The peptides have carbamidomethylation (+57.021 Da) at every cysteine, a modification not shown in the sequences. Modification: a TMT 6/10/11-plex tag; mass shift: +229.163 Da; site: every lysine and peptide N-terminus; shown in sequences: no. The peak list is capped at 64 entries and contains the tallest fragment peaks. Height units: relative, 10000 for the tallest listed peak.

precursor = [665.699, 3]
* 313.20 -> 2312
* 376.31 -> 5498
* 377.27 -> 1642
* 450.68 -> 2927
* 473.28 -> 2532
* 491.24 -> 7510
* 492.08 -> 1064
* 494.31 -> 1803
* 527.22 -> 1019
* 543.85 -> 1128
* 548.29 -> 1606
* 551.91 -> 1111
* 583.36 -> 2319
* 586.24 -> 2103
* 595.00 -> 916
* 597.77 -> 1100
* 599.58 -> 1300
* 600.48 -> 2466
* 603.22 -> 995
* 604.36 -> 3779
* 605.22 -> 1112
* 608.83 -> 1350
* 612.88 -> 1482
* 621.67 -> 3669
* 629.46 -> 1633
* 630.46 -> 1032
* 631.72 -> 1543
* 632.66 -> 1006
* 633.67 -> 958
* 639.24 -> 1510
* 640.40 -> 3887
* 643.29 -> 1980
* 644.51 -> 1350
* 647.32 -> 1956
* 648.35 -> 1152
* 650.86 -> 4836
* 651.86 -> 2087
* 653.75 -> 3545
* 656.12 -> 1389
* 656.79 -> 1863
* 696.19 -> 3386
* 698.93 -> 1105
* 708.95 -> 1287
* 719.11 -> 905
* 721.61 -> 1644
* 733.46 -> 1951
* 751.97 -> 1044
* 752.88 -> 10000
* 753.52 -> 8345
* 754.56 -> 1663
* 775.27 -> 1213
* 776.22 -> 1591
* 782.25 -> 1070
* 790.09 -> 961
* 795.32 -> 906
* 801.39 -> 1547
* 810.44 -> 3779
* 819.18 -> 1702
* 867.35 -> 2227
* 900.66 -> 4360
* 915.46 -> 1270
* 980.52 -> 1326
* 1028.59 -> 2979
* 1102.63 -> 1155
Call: SPLIIFSDCELDK
P(correct): 99%
Modified residues: only the fixed ones
Elemental formula: C84[13C]8H149N17[15N]2O27S
Theoretical neutral mass: 1994.0800 Da
Matched intensity: 49%
Cleavages seen: 9 of 12
Taxon: Rattus norvegicus
Measured neutral mass: 1994.075 Da
Order taken from the database: S1-I4
Peak identities: 376.31 -> y1; 377.27 -> y1 13C; 473.28 -> y2-H2O; 491.24 -> y2; 492.08 -> y2 13C; 494.31 -> b7²⁺; 548.29 -> y7²⁺; 551.91 -> b8²⁺; 604.36 -> y3; 605.22 -> y3 13C; 621.67 -> y8²⁺; 640.40 -> b4; 696.19 -> b10²⁺; 733.46 -> y4; 752.88 -> b11²⁺; 753.52 -> b5; 754.56 -> b5 13C; 810.44 -> b12²⁺; 900.66 -> b6; 1102.63 -> b8

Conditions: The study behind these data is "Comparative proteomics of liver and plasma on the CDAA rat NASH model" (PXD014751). Biological source: Rattus norvegicus. Recorded for this sample: strain: Han Wistar (RjHan:WI); time: 12 weeks on diet; diet: CDAA and CSAA animals mixed in one TMT plex. Proteins were digested with trypsin. Acquisition details: instrument Orbitrap Fusion Lumos, fragmentation CID. The fragment scans are low resolution (about ±0.5 m/z).